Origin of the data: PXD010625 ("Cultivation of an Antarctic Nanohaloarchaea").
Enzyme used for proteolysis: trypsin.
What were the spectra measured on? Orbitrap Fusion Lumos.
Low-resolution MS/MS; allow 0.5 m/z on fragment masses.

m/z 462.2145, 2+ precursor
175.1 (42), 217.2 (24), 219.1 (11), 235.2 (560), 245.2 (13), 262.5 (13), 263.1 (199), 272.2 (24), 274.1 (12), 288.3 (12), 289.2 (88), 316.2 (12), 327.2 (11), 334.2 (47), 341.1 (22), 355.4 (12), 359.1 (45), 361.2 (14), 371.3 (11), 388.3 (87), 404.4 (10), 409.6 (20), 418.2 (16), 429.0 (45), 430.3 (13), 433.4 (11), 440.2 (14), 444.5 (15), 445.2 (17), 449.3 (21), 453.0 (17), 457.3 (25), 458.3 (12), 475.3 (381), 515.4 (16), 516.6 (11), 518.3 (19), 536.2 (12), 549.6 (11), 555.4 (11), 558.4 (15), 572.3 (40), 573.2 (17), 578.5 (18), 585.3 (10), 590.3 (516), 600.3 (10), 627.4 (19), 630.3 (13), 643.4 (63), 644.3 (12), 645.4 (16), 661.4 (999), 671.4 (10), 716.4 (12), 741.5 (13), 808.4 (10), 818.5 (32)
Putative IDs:
#1 DFADSVGGR, probability 99%
PTMs: none; Chemical formula: C38H58N12O15; Precursor error: -0.0 ppm; Share of listed intensity explained: 83%; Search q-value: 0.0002; Order not fixed by the main ion series: D1-F2
Fragment annotation:
175.1 42 y1
217.2 24 ?
219.1 11 ?
235.2 560 a2
245.2 13 ?
262.5 13 ?
263.1 199 b2
272.2 24 y3-NH3
274.1 12 ?
288.3 12 ?
289.2 88 y3
316.2 12 ?
327.2 11 ?
334.2 47 b3
341.1 22 ?
355.4 12 ?
359.1 45 ?
361.2 14 ?
371.3 11 ?
388.3 87 y4
404.4 10 ?
409.6 20 ?
418.2 16 ?
429.0 45 ?
430.3 13 ?
433.4 11 ?
440.2 14 ?
444.5 15 ?
445.2 17 ?
449.3 21 b4
453.0 17 ?
457.3 25 y5-H2O
458.3 12 ?
475.3 381 y5
515.4 16 ?
516.6 11 ?
518.3 19 ?
536.2 12 ?
549.6 11 ?
555.4 11 ?
558.4 15 ?
572.3 40 y6-H2O
573.2 17 y6-H2O M+1
578.5 18 ?
585.3 10 ?
590.3 516 y6
600.3 10 ?
627.4 19 ?
630.3 13 ?
643.4 63 y7-H2O
644.3 12 y7-H2O M+1
645.4 16 ?
661.4 999 y7
671.4 10 ?
716.4 12 ?
741.5 13 ?
808.4 10 ?
818.5 32 ?